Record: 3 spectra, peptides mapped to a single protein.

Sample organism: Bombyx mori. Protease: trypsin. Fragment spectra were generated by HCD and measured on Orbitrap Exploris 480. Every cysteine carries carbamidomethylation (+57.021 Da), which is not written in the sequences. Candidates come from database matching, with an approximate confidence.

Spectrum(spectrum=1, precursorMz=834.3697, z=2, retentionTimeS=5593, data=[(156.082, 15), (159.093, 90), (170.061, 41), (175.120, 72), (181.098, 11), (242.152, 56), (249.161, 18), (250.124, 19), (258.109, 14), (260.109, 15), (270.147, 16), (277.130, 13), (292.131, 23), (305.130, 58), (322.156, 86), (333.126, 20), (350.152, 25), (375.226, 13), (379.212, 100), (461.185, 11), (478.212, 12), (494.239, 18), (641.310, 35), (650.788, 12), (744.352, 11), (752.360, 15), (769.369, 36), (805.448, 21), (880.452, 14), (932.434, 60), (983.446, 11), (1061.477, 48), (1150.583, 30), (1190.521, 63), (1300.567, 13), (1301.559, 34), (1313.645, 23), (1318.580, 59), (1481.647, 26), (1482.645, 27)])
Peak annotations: 175.120 is y1 | 379.212 is y3 | 494.239 is y4 | 641.310 is y5 | 769.369 is y6 | 932.434 is y7 | 1061.477 is y8 | 1190.521 is y9 | 1318.580 is y10 | 1481.647 is y11 | 350.152 is b2 | 478.212 is b3 | 1300.567 is y10-H2O | 1301.559 is y10-NH3 | 650.788 is y10-H2O++ | 461.185 is b3-NH3 | 322.156 is a2 | 258.109 is int(QE) | 292.131 is int(YQ) | 159.093 is immonium W | 1482.645 is y11 isotope
Putative peptide: WYQEEYQFDGFR (0.90)
Probably mixed in: AGILYGNVQDYVVEK/2 at m/z 834.44, with 242.152 is b3 | 375.226 is y3 | 880.452 is y7 | 1150.583 is y10 | 1313.645 is y11

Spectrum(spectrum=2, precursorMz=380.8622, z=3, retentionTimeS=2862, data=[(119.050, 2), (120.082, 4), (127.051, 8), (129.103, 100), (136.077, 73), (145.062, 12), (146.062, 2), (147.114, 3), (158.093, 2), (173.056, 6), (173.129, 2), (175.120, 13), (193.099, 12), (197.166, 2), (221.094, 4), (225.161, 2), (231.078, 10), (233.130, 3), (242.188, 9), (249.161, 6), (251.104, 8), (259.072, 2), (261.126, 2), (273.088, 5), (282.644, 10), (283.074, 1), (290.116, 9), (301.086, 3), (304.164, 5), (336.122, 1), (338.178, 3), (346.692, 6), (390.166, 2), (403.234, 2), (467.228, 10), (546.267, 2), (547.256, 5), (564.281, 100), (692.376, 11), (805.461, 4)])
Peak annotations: 175.120 is y1 | 304.164 is y2 | 467.228 is y3 | 564.281 is y4 | 282.644 is y4++ | 692.376 is y5 | 346.692 is y5++ | 805.461 is y6 | 403.234 is y6++ | 173.056 is b2 | 336.122 is b3 | 158.093 is y1-NH3 | 546.267 is y4-H2O | 547.256 is y4-NH3 | 338.178 is y5-NH3++ | 145.062 is a2 | 193.099 is int(GY-CO) | 221.094 is int(GY) | 233.130 is int(PY-CO) | 242.188 is int(LK) | 261.126 is int(PY) | 390.166 is int(PYE) | 136.077 is immonium Y
Putative peptide: DGYLKPYER (0.99)

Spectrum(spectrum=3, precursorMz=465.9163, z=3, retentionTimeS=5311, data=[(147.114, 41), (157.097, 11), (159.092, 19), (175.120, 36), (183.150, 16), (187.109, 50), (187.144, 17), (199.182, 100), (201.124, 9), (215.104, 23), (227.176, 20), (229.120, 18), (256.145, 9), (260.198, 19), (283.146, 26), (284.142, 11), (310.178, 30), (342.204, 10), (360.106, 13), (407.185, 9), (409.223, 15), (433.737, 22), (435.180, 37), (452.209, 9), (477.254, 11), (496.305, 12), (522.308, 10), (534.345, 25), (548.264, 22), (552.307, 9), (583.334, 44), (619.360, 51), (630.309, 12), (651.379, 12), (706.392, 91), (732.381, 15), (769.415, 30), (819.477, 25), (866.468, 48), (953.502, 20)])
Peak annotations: 147.114 is y1 | 260.198 is y2 | 187.144 is y3++ | 732.381 is y6 | 452.209 is b3 | 283.146 is b4++ | 435.180 is b3-NH3 | 548.264 is b4-NH3 | 360.106 is int(DDE) | 159.092 is immonium W
Putative peptide: QWHLVDDELLK (0.99)
Probably mixed in: LLDVSPWSAHLR/3 at m/z 465.26, with 175.120 is y1 | 227.176 is b2 | 342.204 is b3 | 583.334 is y5 | 769.415 is y6 | 866.468 is y7 | 953.502 is y8

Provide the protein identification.
1,4-alpha-glucan branching enzyme (A0A8R2GAR6).

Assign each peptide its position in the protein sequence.
DGYLKPYER (25-33), WYQEEYQFDGFR (329-340), QWHLVDDELLK (551-561).

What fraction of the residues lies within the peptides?
In residues: 32 of 684, or 5%.